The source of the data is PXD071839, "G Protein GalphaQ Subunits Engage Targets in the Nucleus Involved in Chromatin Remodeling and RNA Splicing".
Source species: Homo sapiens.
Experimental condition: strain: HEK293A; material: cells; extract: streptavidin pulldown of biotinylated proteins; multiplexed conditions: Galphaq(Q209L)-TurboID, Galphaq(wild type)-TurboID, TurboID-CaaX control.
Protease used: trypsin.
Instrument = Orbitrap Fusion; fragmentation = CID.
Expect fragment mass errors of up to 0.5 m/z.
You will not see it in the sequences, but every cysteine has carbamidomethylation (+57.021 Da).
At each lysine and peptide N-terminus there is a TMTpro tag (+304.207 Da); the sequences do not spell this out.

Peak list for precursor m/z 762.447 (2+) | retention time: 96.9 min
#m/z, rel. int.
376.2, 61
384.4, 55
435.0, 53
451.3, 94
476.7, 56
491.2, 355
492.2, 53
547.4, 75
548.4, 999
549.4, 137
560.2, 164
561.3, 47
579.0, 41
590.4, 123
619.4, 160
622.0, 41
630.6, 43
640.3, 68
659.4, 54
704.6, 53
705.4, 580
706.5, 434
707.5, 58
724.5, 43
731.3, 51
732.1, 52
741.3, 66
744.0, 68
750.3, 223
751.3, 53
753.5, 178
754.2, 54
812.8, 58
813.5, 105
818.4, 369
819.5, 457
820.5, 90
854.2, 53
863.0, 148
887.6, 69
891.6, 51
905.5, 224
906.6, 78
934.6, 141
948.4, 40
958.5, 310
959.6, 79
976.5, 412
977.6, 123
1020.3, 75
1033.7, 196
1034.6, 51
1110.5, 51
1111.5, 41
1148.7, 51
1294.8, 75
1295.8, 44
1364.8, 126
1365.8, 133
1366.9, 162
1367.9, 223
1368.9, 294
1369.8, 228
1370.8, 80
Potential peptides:
1) AN(deam)VDISAPK 0.99
Modified residues: deamidation on N2
Elemental formula: C55[13C]14H116N12[15N]4O21
Explained intensity: 63%
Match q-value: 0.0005
Protein match: Neuroblast differentiation-associated protein AHNAK (AHNAK, Q09666)
Protein positions: 1025-1033
Observed mass: 1522.879 Da
Ions assigned:
y1	451.3
y2	548.4
y3	619.4
y4	706.5
y5	819.5
y6	934.6
y7	1033.7
y8	1148.7
b1	376.2
b2	491.2
b3	590.4
b4	705.4
b5	818.4
b6	905.5
b7	976.5
b6-H2O	887.6
b7-H2O	958.5
precursor-H2O++	753.5
b2 M+1	492.2
y2 M+1	549.4
y4 M+1	707.5
y5 M+1	820.5
b6 M+1	906.6
b7 M+1	977.6
y7 M+1	1034.6